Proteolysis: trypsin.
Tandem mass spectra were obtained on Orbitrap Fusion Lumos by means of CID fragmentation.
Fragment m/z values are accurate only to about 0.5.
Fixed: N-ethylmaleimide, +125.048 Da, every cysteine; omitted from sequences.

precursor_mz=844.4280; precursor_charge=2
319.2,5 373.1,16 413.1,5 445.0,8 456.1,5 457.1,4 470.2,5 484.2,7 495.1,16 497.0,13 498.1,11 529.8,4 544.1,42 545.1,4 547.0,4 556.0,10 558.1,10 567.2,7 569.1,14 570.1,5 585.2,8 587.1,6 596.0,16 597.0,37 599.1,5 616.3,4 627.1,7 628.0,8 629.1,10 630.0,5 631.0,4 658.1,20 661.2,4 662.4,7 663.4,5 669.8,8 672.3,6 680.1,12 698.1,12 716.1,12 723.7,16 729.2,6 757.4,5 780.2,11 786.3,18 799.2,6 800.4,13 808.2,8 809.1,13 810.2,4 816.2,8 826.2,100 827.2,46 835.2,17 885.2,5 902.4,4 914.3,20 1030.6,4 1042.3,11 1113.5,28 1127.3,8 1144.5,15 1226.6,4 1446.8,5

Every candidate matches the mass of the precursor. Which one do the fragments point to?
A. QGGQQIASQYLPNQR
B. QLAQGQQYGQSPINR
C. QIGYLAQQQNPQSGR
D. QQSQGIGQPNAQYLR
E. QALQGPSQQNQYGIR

Answer: C, QIGYLAQQQNPQSGR.

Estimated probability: 0.99
Ions assigned:
y5 544.1
y10 1113.5
y6 658.1
y8 914.3
y7 786.3
p-H2O^2+ 835.2
y13^2+ 723.7
b10 1144.5
y9 1042.3
y14^2+ 780.2
b5-NH3 558.1
b6-NH3 629.1
b10-NH3 1127.3
b4-NH3 445.0
y3 319.2
y13 1446.8
b7-NH3 757.4
b6-NH3 isotope 630.0
b8 902.4
b9 1030.6
y11 1226.6
y5 isotope 545.1